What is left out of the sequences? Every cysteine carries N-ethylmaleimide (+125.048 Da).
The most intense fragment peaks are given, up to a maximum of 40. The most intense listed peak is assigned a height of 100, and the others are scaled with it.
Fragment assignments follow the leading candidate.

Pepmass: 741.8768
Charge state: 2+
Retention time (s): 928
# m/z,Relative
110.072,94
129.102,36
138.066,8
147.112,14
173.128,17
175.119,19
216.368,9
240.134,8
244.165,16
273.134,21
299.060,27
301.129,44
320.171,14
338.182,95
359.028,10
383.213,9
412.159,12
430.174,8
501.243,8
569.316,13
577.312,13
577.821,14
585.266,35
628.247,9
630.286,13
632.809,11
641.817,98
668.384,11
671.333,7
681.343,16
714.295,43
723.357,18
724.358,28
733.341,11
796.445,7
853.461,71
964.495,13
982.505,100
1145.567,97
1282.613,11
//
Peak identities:
175.12,y1 +R
383.21,y3 +HA
569.32,y5 +SV
668.38,y6 +V
796.45,y8 +GA
853.46,y9 +G
982.51,y10 +E
1145.57,y11 +Y
1282.61,y12 +H
641.82,y12^2
338.18,b3 +TVH
501.24,b4 +Y
630.29,b5 +E
964.50,y10-H2O
632.81,y12-H2O^2
320.17,b3-H2O
173.13,a2
273.13,internal HY-CO
301.13,internal HY
412.16,internal HYE-H2O
430.17,internal HYE
110.07,imm H
Leading candidate: TVHYEGGAVSVHAR [almost certain, 99%]
Modified residues: none
Backbone bonds with an ion: 9 of 13
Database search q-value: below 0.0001
Taxon: Rattus norvegicus
Measured neutral mass: 1481.739 Da

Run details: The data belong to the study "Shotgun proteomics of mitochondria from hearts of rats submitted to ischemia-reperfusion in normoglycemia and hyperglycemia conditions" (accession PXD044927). The biological source of the sample is Rattus norvegicus. Sample conditions: material: cardiac mitochondria; treatment: ex vivo ischemia-reperfusion; medium: hyperglycemic Krebs-Henseleit buffer. Digestion: trypsin. The peptides were measured on Q Exactive HF.